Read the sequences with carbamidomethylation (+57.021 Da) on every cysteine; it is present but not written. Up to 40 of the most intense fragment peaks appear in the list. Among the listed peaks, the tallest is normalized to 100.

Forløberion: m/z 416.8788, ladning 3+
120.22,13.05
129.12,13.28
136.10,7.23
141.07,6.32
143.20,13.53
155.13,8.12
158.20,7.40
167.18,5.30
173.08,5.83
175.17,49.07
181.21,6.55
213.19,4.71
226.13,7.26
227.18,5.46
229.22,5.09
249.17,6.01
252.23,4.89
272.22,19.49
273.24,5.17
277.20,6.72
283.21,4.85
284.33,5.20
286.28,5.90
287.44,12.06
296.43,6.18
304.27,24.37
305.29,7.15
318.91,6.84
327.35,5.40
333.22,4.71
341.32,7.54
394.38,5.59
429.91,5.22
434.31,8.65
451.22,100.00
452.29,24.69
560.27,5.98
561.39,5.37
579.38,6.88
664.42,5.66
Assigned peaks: 175.17 (y1 +R); 304.27 (y2 +E); 451.22 (y3 +M[Oxidation]); 579.38 (y4 +Q); 341.32 (b3 +IQV); 158.20 (y1-NH3); 286.28 (y2-H2O); 434.31 (y3-NH3)
Possible peptides:
* IQVESLQM[Oxidation]ER | 90%
Modifications: oxidation on M8 | Chemical formula: C51H89N15O19S | Share of listed intensity explained: 46% | Precursor neutral mass: 1247.615 Da | Residues whose order the peaks leave open: I1-V3, E4-L6

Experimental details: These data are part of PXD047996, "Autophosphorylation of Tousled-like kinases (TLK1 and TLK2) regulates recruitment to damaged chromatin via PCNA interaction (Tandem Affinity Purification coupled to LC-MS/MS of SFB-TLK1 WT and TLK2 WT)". Sample source (organism): Homo sapiens. Measurements were performed with Orbitrap Fusion as the instrument. Fragments were measured at unit resolution, so match them within 0.5 m/z.